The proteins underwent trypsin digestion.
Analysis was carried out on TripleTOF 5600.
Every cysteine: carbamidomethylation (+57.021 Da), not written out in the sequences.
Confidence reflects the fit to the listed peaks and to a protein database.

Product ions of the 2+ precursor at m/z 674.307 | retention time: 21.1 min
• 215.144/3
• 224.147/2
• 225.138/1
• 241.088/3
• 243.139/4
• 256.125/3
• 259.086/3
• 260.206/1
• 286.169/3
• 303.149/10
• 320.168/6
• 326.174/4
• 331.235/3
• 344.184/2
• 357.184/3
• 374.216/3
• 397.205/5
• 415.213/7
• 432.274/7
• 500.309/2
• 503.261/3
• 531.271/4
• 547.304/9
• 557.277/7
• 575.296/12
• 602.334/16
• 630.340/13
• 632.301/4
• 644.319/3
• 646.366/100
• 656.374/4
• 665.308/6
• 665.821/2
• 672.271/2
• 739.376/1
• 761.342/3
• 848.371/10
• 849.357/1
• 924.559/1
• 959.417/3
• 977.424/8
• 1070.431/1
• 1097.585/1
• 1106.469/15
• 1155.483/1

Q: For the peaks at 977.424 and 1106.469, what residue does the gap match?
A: Delta = 129.045; match: glutamate (E) (residue mass 129.043).

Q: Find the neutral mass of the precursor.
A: Computed: 1346.599 Da. Method: (m/z − 1.00728) × 2.

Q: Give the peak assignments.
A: y(9) (1106.469) | y(7) (848.371) | y(8) (977.424) | p-18(2+) (665.308) | y(5) (632.301) | y(3)-17 (357.184) | y(3) (374.216) | y(4) (503.261) | y(6) (761.342) | y(8)-18 (959.417) | b(10)-18 (1155.483)

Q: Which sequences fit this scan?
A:
1) QLEESEEEAQR	99%